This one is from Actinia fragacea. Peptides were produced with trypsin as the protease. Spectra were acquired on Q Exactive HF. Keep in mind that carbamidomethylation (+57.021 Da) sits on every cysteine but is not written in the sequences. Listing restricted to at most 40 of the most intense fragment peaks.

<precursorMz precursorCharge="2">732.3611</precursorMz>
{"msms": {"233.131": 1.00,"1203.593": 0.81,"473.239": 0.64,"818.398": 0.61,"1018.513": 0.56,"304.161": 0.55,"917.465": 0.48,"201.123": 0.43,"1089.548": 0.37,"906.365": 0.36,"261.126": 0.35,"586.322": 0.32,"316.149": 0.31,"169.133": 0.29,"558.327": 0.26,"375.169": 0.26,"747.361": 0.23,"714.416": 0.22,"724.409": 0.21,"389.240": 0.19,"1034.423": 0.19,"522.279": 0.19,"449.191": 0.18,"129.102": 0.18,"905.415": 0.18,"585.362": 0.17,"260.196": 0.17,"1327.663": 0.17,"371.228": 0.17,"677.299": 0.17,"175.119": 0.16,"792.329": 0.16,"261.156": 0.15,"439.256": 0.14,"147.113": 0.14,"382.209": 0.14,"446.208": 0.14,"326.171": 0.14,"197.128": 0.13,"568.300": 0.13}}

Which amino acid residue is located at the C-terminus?
Arginine, R.

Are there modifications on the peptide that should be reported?
Yes. Mods: oxidation on M1.

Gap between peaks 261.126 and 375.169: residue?
The spacing of 114.043 matches asparagine (N), whose residue mass is 114.043.

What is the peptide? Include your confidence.
M[Oxidation]INATVANTIDER
Est. probability: 99%

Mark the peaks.
mz,ion
175.119,y1
197.128,b2-CH4SO
233.131,a2
261.126,b2
304.161,y2
375.169,b3
382.209,b4-CH4SO
446.208,b4
747.361,y6
818.398,y7
917.465,y8
1018.513,y9
1089.548,y10
1203.593,y11
Probably mixed in: ISDLQNDLDNCR/2 at m/z 731.83, with b2 201.123, b3 316.149, y3 449.191, y5 677.299, y6 792.329, y8 1034.423